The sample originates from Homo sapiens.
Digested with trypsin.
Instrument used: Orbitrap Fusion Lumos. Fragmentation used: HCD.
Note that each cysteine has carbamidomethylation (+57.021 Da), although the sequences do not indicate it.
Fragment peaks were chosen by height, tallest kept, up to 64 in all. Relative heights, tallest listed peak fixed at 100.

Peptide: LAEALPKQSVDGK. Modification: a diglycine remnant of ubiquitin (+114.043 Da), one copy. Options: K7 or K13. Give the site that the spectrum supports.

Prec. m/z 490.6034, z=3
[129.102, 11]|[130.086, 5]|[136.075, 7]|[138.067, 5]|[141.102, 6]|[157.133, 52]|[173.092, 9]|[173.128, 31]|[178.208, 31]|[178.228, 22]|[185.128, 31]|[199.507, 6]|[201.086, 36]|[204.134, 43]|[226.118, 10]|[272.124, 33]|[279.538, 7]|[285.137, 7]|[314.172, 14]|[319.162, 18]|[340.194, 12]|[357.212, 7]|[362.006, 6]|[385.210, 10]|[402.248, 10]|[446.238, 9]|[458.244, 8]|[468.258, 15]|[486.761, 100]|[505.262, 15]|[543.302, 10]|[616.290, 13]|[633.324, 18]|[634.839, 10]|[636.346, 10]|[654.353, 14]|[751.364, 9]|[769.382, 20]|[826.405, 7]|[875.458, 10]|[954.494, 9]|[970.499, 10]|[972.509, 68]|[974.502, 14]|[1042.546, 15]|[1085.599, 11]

K7 is the site: LAEALPK(gg)QSVDGK. K7, not K13, is consistent with y2 at 204.134, y3 at 319.162 and y6 at 633.324.

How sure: 0.99
Annotated peaks: y1-H2O 129.102 | y1-NH3 130.086 | a2 157.133 | int(AE-CO) 173.092 | b2 185.128 | int(AE) 201.086 | y2 204.134 | int(AEA) 272.124 | b3 314.172 | y3 319.162 | a4 357.212 | b4 385.210 | int(PK(gg)Q) 468.258 | y8++ 486.761 | y5 505.262 | y9++ 543.302 | y6-NH3 616.290 | y6 633.324 | y11-NH3++ 634.839 | int(PK(gg)QSV) 654.353 | int(PK(gg)QSVD) 769.382 | y7 875.458 | y8-H2O 954.494 | y8 972.509 | y9 1085.599